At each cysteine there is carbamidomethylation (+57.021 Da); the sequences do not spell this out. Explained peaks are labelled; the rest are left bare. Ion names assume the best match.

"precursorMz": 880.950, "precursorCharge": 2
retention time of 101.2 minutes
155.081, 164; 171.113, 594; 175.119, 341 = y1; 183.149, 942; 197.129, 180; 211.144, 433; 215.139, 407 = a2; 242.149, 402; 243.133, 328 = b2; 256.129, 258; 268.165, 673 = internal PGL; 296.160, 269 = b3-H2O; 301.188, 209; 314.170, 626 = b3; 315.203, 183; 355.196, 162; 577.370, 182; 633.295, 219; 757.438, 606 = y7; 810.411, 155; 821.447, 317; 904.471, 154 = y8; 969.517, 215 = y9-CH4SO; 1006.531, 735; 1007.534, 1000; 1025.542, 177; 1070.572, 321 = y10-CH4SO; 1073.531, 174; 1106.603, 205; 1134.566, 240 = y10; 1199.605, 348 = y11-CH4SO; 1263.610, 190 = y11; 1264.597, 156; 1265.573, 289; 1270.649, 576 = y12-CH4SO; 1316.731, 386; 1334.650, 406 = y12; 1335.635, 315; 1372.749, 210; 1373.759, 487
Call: EIAIAETEM[+15.9949]PGLMAIR
Conf.: 99%
Also possible: none close
Modified residues: oxidation on M9 | Intensity explained: 40% | Protein match: Adenosylhomocysteinase (ahcY, Q1LS20) | Protein positions: 25-40 | Taxon: Cupriavidus metallidurans | Residues whose order the peaks leave open: E1-I2, T7-E8, P10-I15

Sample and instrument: organism=Cupriavidus metallidurans CH34. Sample conditions: medium: Tris-buffered mineral salt medium with sodium gluconate. Cleaved with trypsin. Instrument: Orbitrap Exploris 480; fragmentation: HCD.